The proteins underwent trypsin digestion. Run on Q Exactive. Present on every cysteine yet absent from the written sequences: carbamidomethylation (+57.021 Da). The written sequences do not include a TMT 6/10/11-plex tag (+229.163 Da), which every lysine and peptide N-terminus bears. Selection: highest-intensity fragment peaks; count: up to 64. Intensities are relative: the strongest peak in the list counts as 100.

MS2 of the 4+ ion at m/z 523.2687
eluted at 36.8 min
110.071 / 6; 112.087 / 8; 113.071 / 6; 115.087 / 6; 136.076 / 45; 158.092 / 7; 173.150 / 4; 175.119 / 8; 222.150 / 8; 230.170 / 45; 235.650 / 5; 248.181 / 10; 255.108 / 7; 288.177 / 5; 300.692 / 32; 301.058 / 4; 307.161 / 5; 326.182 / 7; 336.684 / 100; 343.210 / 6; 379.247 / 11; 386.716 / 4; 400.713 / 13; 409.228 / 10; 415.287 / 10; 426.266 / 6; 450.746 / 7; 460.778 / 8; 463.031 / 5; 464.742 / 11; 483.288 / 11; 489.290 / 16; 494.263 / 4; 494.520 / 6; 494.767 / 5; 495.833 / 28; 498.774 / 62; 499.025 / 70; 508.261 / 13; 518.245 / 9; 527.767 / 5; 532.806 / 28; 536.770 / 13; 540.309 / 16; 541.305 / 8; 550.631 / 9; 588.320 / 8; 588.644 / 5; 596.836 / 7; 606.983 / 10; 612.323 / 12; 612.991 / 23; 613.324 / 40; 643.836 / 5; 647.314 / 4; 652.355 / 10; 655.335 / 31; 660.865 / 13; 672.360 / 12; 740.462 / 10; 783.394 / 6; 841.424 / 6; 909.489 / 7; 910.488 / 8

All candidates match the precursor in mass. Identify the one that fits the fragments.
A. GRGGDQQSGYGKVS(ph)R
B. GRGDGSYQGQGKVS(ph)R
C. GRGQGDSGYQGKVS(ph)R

Answer: A
For the b and y ions, the match counts are 9 for A, 5 for B and 4 for C.

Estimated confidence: 99%
Peak annotations:
| m/z | ion |
|---|---|
| 112.087 | imm R-NH3 |
| 136.076 | imm Y |
| 158.092 | y1-NH3 |
| 175.119 | y1 |
| 222.150 | b2(2+) |
| 230.170 | tag ion |
| 336.684 | b5(2+) |
| 343.210 | y3-H3PO4 |
| 379.247 | y5-H3PO4(2+) |
| 400.713 | b6(2+) |
| 415.287 | internal GK |
| 426.266 | b2-NH3 |
| 460.778 | y6-H3PO4(2+) |
| 464.742 | b7(2+) |
| 483.288 | b3-NH3 |
| 489.290 | y7-H3PO4(2+) |
| 498.774 | parent-H3PO4(4+) |
| 499.025 | parent-H3PO4(4+) 13C |
| 508.261 | b8(2+) |
| 527.767 | b9-H2O(2+) |
| 532.806 | y8-H3PO4(2+) |
| 536.770 | b9(2+) |
| 540.309 | b4-NH3 |
| 550.631 | b12(3+) |
| 596.836 | y9-H3PO4(2+) |
| 655.335 | b5-NH3 |
| 660.865 | y10-H3PO4(2+) |
| 672.360 | b5 |
| 783.394 | b6-NH3 |
| 909.489 | b14-H3PO4(2+) |